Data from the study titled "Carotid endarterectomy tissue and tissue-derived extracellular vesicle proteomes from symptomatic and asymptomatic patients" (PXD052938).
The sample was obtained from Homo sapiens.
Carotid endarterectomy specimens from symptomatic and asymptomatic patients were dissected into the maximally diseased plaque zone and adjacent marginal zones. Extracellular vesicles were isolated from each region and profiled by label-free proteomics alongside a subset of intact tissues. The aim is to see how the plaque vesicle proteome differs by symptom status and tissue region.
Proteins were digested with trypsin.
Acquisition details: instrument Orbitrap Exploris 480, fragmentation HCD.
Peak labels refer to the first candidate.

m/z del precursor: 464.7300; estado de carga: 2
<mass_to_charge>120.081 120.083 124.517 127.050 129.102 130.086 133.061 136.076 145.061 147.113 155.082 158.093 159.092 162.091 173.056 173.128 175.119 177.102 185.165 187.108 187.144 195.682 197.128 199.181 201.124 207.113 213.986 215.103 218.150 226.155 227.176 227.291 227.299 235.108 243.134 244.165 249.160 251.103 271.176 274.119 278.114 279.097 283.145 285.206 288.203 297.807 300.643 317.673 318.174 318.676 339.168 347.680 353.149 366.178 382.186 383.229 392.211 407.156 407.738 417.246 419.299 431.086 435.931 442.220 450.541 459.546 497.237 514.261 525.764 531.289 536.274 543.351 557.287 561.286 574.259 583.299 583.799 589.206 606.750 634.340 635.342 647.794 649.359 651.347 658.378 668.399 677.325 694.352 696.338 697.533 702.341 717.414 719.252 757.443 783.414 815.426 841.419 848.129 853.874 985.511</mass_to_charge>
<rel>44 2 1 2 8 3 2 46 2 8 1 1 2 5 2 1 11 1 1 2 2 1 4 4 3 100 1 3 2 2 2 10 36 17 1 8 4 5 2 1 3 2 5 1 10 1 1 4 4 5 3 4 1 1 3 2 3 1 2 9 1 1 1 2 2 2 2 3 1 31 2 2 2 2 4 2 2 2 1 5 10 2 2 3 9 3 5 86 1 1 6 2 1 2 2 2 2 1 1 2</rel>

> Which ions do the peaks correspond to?
mz,ion
120.081,imm(F)
136.076,imm(Y)
158.093,y1-NH3
175.119,y1
207.113,a2
235.108,b2
243.134,internal-EL
271.176,y2-NH3
278.114,internal-YN
288.203,y2
339.168,y5-NH3²⁺
347.680,y5²⁺
407.156,internal-YNE
417.246,y3
514.261,y4-NH3
531.289,y4
677.325,y5-NH3
694.352,y5
841.419,y6

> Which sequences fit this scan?
SFYNELR - almost certain, 99%

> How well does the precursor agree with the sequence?
That is an error of +0.4 ppm, since the calculated m/z is 464.7298.

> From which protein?
Actin, aortic smooth muscle (ACTA2, P62736), residues 91 to 97 (other genes whose proteins hold it: 1).

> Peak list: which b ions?
b2.

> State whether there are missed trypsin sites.
Missed cleavages: none.